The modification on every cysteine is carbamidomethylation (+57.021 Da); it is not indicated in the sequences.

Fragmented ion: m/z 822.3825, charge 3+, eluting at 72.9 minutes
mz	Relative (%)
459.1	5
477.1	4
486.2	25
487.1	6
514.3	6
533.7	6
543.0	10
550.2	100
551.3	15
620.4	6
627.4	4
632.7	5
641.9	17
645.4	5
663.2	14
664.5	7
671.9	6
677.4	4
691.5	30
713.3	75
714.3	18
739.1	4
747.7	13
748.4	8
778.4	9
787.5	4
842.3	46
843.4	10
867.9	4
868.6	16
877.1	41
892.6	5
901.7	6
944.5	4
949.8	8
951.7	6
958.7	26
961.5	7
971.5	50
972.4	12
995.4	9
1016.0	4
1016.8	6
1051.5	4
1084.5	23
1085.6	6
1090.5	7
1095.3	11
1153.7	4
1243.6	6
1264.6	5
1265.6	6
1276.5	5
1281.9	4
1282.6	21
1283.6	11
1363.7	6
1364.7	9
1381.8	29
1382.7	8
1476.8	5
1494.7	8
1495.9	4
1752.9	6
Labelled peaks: 550.2: y4 | 713.3: y5 | 842.3: y6 | 971.5: y7 | 486.2: y7++ | 1084.5: y8 | 543.0: y8++ | 787.5: y12++ | 951.7: y15++ | 995.4: y16++ | 1051.5: y17++ | 1095.3: y18++ | 663.2: b6 | 778.4: b7 | 1282.6: b11 | 641.9: b11++ | 1381.8: b12 | 691.5: b12++ | 1494.7: b13 | 747.7: b13++ | 1752.9: b15 | 877.1: b15++ | 958.7: b16++ | 645.4: b6-H2O | 1264.6: b11-H2O | 1265.6: b11-NH3 | 1363.7: b12-H2O | 1476.8: b13-H2O | 739.1: b13-H2O++ | 867.9: b15-H2O++ | 551.3: y4 13C | 714.3: y5 13C | 843.4: y6 13C | 972.4: y7 13C | 1085.6: y8 13C | 1283.6: b11 13C | 1382.7: b12 13C | 1495.9: b13 13C
Best match: LYSLSVDNFNEVLEEYPM[+15.9949]MR
Confidence: possible, 50%
Alternative assignments: LYSLSVDNFNEVLEEYPMM[+15.9949]R - possible, 45%
The doubt is over which residue is modified.

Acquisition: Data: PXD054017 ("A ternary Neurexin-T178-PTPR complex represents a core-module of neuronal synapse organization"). The study covers Mus musculus and Rattus norvegicus. Experimental condition: material: brain membrane fraction; treatment: affinity purification with anti-TAFA2; method: Orbitrap Elite, CID top10. Proteins were subjected to digestion with trypsin. Fragmentation was carried out by CID. The fragment scans are low resolution (about ±0.5 m/z).